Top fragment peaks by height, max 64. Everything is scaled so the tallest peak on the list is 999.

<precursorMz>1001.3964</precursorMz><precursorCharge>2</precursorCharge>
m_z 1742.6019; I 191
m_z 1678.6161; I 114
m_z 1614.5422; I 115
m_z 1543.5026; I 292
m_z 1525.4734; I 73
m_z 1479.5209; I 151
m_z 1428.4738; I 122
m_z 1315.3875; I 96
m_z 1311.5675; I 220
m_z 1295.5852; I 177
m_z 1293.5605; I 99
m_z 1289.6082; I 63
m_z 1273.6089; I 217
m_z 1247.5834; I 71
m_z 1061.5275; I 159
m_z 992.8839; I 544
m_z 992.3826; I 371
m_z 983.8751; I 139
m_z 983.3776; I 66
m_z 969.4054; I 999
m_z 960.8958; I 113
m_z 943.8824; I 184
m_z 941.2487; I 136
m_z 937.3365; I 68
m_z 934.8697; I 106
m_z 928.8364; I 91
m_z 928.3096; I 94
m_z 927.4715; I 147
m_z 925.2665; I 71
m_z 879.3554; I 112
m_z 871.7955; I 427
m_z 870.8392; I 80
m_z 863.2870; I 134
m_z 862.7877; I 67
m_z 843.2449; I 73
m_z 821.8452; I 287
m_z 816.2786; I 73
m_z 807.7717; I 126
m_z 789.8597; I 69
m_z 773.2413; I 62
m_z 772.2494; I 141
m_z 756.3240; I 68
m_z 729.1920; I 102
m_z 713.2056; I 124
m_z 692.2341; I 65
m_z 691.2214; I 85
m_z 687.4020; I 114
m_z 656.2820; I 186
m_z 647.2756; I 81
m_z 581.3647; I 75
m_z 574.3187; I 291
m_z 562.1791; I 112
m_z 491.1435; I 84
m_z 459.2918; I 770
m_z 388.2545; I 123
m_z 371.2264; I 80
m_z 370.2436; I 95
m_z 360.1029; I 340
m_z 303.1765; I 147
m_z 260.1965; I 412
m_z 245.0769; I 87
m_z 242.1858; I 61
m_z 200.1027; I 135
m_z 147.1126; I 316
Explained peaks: -
Leading candidate: no confident match
Neutral mass: 2000.778 Da

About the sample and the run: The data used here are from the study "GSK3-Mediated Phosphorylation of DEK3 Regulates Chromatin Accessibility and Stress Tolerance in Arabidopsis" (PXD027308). Sample species: Arabidopsis thaliana. Experimental condition: material: seedling nuclei; time: 10 days old; genotype: DEK3-GFP wild type; treatment: GFP immunoprecipitation; extract: anti-GFP pull-down of cross-linked nuclear extract. Proteins were cut into peptides with trypsin. Fragmentation was carried out by HCD, with Q Exactive as the instrument.